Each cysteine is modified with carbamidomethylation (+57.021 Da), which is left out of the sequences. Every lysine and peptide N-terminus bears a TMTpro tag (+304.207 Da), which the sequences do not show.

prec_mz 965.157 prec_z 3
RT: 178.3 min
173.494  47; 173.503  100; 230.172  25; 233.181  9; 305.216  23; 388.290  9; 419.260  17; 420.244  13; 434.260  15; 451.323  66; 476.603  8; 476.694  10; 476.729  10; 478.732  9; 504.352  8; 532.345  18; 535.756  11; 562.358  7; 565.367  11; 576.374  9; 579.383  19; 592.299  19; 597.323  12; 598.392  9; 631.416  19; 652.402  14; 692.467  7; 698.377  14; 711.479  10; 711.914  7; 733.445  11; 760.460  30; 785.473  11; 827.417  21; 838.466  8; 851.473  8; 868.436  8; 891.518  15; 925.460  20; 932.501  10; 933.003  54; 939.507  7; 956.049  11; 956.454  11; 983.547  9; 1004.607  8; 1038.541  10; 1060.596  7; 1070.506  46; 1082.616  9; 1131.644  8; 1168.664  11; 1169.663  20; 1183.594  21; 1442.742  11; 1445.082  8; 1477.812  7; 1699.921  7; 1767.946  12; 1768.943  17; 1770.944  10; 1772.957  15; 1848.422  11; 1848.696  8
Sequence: EFTTTVVSCSPAELQTDASGGK
Probability: 0.90
Calculated monoisotopic mass: 2892.4672 Da; Explained intensity: 16%; From protein: Alanyl-tRNA editing protein Aarsd1 (Aarsd1, Q3THG9); Protein's organism: Mus musculus
Peak assignments:
y1: 451.323
y3: 565.367
y4: 652.402
y6: 838.466
y7: 939.507
b1: 434.260
b6: 983.547
b7: 1082.616
tag ion: 305.216
Probably mixed in: EYTEENIQLVADGCCNLQK [z=3] - y2 579.383, b2 597.323, y3 692.467, b3 698.377, b4 827.417, b5 956.454, b6 1070.506, b7 1183.594

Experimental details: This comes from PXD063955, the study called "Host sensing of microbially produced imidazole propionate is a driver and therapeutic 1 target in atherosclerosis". The sample derives from Mus musculus. Peptides were produced with trypsin as the protease. Instrument used: Orbitrap Fusion. Fragmentation used: HCD.